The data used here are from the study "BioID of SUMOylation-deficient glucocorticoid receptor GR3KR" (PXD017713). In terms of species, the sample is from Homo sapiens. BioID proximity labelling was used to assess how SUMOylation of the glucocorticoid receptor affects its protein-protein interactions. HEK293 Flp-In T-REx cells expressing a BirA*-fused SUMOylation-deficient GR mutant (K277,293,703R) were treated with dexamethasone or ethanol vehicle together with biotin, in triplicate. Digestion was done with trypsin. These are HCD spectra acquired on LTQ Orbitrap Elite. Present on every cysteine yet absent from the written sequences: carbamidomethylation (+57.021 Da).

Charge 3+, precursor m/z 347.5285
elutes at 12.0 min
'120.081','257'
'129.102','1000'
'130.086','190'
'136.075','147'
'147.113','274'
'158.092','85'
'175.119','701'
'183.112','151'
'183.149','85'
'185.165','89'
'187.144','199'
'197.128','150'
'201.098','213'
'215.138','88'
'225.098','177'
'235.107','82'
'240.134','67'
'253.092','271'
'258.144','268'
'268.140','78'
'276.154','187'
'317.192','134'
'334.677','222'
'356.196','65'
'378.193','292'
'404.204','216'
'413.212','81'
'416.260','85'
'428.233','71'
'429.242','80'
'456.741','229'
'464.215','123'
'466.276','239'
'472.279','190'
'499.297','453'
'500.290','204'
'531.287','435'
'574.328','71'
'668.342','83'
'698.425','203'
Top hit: KMIHENLR
Match confidence: 90%
Formula: C44H77N15O12S; Calculated monoisotopic mass: 1039.5597 Da; Precursor mass error: +3.8 ppm; Intensity explained: 22%; Bonds covered: 4 of 7; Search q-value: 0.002; From protein: Nucleolus and neural progenitor protein (NEPRO, Q6NW34); Protein positions: 521-528; Neutral mass: 1039.564 Da; Specificity: one end was not made by the enzyme
Assignments: y1-NH3 at 158.092; y1 at 175.119; y5++ at 334.677; b3-NH3 at 356.196; y7++ at 456.741; y4 at 531.287; y5 at 668.342